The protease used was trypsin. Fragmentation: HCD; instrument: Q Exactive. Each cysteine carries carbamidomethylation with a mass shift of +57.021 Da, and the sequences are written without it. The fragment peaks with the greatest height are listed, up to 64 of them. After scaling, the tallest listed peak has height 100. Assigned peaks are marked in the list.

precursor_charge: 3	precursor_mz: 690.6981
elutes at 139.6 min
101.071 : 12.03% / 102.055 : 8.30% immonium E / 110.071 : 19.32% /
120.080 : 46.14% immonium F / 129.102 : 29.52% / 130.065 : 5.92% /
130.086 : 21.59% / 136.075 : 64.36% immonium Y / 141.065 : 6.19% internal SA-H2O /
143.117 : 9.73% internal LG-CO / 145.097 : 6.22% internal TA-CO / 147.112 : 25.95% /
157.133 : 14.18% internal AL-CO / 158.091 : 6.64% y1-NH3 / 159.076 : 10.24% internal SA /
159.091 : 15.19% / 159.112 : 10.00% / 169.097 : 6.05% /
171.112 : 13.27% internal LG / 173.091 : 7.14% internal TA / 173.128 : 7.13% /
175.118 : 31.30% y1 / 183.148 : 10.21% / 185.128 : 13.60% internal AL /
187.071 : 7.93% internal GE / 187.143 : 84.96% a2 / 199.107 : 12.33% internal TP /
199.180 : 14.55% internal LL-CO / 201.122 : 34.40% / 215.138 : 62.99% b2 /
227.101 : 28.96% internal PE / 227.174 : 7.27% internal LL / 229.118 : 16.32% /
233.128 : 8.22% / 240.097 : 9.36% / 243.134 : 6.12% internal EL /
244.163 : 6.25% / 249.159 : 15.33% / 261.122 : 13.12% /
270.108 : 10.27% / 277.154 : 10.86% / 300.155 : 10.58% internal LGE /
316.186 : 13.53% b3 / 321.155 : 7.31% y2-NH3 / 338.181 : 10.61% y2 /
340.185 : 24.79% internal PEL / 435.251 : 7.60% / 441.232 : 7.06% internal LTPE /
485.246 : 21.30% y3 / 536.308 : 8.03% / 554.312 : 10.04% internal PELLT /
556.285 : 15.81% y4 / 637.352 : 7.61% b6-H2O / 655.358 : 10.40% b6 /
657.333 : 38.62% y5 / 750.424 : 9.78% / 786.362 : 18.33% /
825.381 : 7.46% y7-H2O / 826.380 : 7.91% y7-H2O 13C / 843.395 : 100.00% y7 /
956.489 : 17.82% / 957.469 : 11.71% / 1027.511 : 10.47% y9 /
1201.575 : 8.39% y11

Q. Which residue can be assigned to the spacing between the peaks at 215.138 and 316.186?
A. They sit 101.048 apart, and that matches threonine (T) (residue mass 101.048).

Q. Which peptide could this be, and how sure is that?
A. TLTPELLTSSALGETAFYR
Confidence: 0.99
Competing matches: none in contention

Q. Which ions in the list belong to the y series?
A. y1, y2, y3, y4, y5, y7, y9 and y11.

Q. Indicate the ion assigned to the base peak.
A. The identity of the m/z 843.395 peak is y7: the last 7 residues (GETAFYR), charge 1+.

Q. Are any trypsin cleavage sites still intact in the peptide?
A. None.

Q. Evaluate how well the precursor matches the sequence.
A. Taking 690.6966 as the calculated m/z, the error equals +2.1 ppm.